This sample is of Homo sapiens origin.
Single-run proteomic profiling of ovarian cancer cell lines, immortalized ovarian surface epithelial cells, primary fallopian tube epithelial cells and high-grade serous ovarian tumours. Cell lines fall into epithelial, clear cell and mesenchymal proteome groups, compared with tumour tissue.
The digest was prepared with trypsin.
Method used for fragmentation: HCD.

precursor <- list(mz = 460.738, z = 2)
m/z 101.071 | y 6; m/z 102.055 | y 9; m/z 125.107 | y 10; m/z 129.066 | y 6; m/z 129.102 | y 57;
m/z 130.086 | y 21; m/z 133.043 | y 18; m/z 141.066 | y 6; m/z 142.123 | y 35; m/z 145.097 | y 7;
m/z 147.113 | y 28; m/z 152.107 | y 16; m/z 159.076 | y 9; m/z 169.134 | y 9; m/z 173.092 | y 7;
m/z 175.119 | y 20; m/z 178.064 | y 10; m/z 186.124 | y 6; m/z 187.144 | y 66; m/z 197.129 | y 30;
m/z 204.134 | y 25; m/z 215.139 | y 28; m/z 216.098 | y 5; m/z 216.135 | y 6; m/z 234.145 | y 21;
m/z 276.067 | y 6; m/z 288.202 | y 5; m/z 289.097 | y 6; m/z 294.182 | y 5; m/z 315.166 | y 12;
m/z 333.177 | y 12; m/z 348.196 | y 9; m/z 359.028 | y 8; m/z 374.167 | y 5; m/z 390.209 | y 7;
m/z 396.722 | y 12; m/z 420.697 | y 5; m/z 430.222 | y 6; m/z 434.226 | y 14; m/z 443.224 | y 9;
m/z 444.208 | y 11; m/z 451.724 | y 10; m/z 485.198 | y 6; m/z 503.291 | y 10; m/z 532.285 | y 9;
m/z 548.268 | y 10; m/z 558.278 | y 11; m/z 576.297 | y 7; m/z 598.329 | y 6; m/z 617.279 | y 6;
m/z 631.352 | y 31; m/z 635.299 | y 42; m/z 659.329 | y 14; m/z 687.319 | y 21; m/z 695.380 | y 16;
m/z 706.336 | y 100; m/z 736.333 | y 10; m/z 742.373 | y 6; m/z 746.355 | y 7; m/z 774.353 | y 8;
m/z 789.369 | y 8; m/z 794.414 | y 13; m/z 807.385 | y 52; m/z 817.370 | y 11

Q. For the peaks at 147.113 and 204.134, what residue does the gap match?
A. Peak-to-peak difference 57.021; matches glycine (G), residue mass 57.021.

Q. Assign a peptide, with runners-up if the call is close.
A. LTASNTEGK
How sure: almost certain, 99%

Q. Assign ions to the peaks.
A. 706.336 y7, 187.144 a2, 129.102 y1-H2O, 807.385 y8, 635.299 y6, 197.129 b2-H2O, 147.113 y1, 215.139 b2, 204.134 y2, 130.086 y1-NH3, 434.226 y4, 333.177 y3, 315.166 y3-H2O, 548.268 y5, 159.076 int AS, 102.055 imm. E, 789.369 y8-H2O, 173.092 int TA, 145.097 int TA-CO, 186.124 y2-H2O, 141.066 int AS-H2O, 374.167 int TASN, 216.098 int NT